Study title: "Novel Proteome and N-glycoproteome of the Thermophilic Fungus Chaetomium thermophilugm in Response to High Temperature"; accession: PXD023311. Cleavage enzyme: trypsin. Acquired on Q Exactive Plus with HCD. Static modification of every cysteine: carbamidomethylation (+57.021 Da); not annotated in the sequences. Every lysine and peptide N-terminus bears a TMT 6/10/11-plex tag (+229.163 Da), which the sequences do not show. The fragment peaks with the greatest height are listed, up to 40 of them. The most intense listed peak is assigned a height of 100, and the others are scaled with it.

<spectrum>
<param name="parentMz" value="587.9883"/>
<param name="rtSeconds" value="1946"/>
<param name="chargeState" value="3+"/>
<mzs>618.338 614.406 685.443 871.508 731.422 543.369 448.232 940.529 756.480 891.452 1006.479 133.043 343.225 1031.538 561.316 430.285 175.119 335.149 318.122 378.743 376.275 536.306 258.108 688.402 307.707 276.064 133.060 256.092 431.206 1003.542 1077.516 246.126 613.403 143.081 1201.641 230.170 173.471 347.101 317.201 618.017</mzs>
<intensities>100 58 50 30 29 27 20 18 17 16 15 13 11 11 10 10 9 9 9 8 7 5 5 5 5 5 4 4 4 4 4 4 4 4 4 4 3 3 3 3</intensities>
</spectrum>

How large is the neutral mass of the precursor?
1760.943 Da, found by subtracting 1.00728 from the m/z and multiplying the difference by 3.

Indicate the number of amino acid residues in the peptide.
The peptide is 14 residues long.

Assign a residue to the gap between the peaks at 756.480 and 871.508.
gap=115.028; residue=aspartate (D); residue mass=115.027

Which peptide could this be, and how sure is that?
SLLAAADCLGIICR
ID confidence: firm

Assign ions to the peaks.
- y1, 175.119
- y2, 335.149
- y3, 448.232
- y4, 561.316
- y5, 618.338
- y6, 731.422
- y7, 891.452
- y8, 1006.479
- y9, 1077.516
- b1, 317.201
- b2, 430.285
- b3, 543.369
- b4, 614.406
- b5, 685.443
- b6, 756.480
- b7, 871.508
- b8, 1031.538
- b10, 1201.641
- y2-NH3, 318.122
- y3-NH3, 431.206
- a8, 1003.542
- internal AA, 143.081
- internal AAD, 258.108
- internal DC, 276.064
- internal ADC, 347.101
- immonium C(cam), 133.043
- tag ion, 230.170

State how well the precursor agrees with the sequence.
Theory gives m/z 587.9899; the error is then -2.8 ppm.

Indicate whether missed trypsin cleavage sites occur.
No missed cleavages.